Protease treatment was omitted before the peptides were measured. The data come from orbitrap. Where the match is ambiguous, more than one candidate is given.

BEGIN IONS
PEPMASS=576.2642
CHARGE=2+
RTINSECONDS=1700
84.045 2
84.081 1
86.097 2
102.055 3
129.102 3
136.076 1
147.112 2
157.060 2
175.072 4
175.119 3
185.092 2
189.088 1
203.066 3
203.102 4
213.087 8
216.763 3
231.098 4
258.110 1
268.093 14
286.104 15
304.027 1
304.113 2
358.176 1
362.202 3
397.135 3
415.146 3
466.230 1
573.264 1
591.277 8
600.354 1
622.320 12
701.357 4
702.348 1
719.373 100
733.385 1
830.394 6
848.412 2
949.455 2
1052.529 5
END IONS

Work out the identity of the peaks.
147.112 -> y1, 362.202 -> y3, 622.320 -> y5, 719.373 -> y6, 848.412 -> y7, 949.455 -> y8, 203.066 -> b2, 304.113 -> b3, 129.102 -> y1-H2O, 701.357 -> y6-H2O, 702.348 -> y6-NH3, 830.394 -> y7-H2O, 466.230 -> y8-H2O^2, 286.104 -> b3-H2O, 415.146 -> b4-H2O, 175.072 -> a2, 189.088 -> internal-ST, 203.102 -> internal-TE-CO, 213.087 -> internal-TE-H2O, 231.098 -> internal-TE, 358.176 -> internal-PPY, 573.264 -> internal-PPYSQ, 84.045 -> imm. E-H2O, 84.081 -> imm. K-NH3, 102.055 -> imm. E, 136.076 -> imm. Y

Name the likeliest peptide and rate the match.
DSTEPPYSQK
Conf.: high, 99%

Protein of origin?
Elongation factor 1-alpha 1 (EEF1A1, P68104), residues 156 to 165; number of other genes with the same peptide: 1.

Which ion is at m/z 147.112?
The ion observed at m/z 147.112 is y1. It represents the last residue (K), charge 1+.